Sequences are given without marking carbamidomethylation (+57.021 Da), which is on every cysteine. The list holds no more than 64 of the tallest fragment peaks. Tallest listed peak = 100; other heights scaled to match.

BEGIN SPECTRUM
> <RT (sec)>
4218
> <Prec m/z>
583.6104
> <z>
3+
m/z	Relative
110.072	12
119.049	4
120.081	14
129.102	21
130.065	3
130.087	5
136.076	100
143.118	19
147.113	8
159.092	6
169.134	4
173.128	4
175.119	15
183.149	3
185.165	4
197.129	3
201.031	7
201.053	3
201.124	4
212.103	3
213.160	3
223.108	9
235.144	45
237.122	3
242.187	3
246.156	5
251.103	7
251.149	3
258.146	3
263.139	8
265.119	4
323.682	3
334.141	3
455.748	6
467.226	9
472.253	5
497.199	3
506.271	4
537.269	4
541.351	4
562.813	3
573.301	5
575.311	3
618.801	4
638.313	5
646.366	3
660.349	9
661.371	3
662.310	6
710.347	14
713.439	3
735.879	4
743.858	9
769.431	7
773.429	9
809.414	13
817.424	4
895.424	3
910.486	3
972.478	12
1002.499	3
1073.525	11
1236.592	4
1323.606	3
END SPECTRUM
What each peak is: immonium Y (136.076), y1 (175.119), internal YS-CO (223.108), a2 (235.144), internal YT-CO (237.122), internal YS (251.103), b2 (263.139), internal YT (265.119), y3 (467.226), y8 2+ (537.269), y9 2+ (618.801), y10 2+ (662.310), y5 (710.347), y6 (809.414), y7 (972.478), y8 (1073.525), y9 (1236.592)
Proposed peptide: YVYSYTYVKDYER
Probability: 99%
Modified residues: none
Monoisotopic mass: 1747.8094 Da
Cleavages seen: 9 of 12
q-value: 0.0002
Precursor neutral mass: 1747.809 Da
Order not fixed by the main ion series: Y1-V2, K9-D10, Y11-E12

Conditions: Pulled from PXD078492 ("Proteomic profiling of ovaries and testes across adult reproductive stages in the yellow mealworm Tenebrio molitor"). Source organism: Tenebrio molitor. Sample details: material: ovary; time: 1 days post-eclosion. Protease used: trypsin. Which instrument and fragmentation? Q Exactive HF and HCD.